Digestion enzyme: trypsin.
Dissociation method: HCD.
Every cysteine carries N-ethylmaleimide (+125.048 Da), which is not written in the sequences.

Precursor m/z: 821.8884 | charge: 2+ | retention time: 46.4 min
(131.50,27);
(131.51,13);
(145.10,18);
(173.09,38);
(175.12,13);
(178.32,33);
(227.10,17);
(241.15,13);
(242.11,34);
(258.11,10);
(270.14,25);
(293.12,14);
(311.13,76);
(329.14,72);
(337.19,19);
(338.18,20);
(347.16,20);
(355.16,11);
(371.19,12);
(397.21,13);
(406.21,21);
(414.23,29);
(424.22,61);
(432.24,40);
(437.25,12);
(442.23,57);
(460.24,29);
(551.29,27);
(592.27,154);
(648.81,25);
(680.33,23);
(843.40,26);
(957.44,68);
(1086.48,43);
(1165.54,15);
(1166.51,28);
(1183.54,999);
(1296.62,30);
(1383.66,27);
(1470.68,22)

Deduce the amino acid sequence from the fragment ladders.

The precursor sits at m/z 821.8884 with charge 2+, so the neutral mass is 1641.762 Da.

y series, read from the C-terminus, starting from water plus a proton (19.018):
y1 175.12: +156.10 = R
y2 338.18: +163.06 = Y
y3 437.25: +99.07 = V
y4 551.29: +114.04 = N
y5 680.33: +129.04 = E
y6 843.40: +163.07 = Y
y7 957.44: +114.04 = N
y8 1086.48: +129.04 = E
y9 1183.54: +97.06 = P
y10 1296.62: +113.08 = L/I
y11 1383.66: +87.04 = S
y12 1470.68: +87.02 = S
From: last y ion; to: whole peptide (MH+); difference: 172.09 = a gap consistent with A + T

b ladder, read from the N-terminal end, beginning with a proton (1.007):
b2 173.09: +172.08 = a gap consistent with A + T
b4 347.16: +174.07 = tentatively S + S
b5 460.24: +113.08 = L/I

The steps fix [172.08]SSLPENYENVYR, where a mass stands for residues that they leave open. L stands for leucine or isoleucine, which have the same mass.

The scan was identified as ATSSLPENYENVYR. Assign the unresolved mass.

172.08 = AT (calculated 172.085)
Total: 1641.763 Da calculated, 1641.762 Da from the precursor.

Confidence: 99%
Assignments:
y9: 1183.54
y9^2+: 592.27
b4-H2O: 329.14
y7: 957.44
b5-H2O: 442.23
y8: 1086.48
a5: 432.24
b2: 173.09
b3-H2O: 242.11
y10: 1296.62
b5: 460.24
y9-NH3: 1166.51
y4: 551.29
y11: 1383.66
y6: 843.40
y10^2+: 648.81
y5: 680.33
y12: 1470.68
y2: 338.18
b4: 347.16
a2: 145.10
internal PE: 227.10
y9-H2O: 1165.54
y1: 175.12
y3: 437.25